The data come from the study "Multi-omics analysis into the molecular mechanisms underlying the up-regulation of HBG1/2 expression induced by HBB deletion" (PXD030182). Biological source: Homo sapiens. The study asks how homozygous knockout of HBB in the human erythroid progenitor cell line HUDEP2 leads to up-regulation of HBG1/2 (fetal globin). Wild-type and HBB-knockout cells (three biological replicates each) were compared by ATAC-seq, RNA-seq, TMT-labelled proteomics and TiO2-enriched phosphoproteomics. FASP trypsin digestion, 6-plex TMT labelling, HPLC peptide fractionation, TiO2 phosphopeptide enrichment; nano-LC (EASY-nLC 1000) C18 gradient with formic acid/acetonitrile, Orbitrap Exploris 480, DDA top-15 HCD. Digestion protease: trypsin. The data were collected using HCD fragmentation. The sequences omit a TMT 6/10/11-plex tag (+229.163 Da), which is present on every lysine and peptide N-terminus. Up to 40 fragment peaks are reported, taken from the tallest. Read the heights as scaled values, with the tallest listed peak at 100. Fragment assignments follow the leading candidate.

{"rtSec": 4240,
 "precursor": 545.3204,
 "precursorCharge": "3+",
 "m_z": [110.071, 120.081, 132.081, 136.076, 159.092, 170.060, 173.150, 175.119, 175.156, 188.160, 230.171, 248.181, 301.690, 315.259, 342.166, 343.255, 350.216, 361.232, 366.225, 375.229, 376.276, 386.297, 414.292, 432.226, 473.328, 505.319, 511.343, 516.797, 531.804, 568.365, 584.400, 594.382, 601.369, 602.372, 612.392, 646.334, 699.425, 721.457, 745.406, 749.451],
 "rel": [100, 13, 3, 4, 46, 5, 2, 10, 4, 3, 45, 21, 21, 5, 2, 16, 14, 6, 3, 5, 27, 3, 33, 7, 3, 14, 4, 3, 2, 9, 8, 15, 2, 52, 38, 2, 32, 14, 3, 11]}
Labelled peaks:
imm H 110.071
imm W 159.092
tag ion 230.171
y3^2 301.690
a1 315.259
b1 343.255
y4^2 350.216
b5-H2O^2 366.225
b5^2 375.229
y1 376.276
a2 386.297
b2 414.292
y2 505.319
b3 511.343
b7^2 516.797
a4 584.400
b4-H2O 594.382
y3 602.372
b4 612.392
y4 699.425
a5 721.457
b5 749.451
Suggested sequence: LAPTHWPPEK
Probability correct: 99%
Molecular formula: C72[13C]8H122N16[15N]2O18
Error: +0.0 ppm
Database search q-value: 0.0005
Source protein: GDP-fucose protein O-fucosyltransferase 1 (POFUT1, Q9H488)
Residues: 112-121
Organism: Homo sapiens
Observed mass: 1632.939 Da
Residues whose order the peaks leave open: none